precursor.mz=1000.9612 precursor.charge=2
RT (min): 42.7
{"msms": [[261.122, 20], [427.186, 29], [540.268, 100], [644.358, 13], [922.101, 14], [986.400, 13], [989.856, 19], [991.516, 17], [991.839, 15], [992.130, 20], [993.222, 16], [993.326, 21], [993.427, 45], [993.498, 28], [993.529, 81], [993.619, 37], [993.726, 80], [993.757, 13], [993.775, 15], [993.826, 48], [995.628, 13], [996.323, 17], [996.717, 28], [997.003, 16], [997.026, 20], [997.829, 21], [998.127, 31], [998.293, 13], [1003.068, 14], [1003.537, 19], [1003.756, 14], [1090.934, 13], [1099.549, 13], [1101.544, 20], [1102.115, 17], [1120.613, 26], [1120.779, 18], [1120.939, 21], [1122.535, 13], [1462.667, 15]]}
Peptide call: DPDVLPDLQEENFDINQ
Posterior probability: 0.90
Modifications: none | Calculated monoisotopic mass: 1999.9011 Da | Precursor mass error: +3.4 ppm | Intensity explained: 19% | Bonds covered: 5 of 16 | Protein match: 2-oxoglutarate dehydrogenase complex component E1 (Ogdh, Q60597) | Residues the ladder does not order: D1-V4, P6-Q9, E11-I15, N16-Q17
Ions assigned: 261.12 y2; 427.19 b4; 540.27 b5; 993.50 b9; 1122.54 b10

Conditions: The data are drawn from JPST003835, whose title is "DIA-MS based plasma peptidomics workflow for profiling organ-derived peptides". Sample species: Mus musculus. Sample conditions: material: liver; extract: endogenous peptide extract. Data were acquired on peptides that had not been treated with a protease. Acquired on timsTOF HT.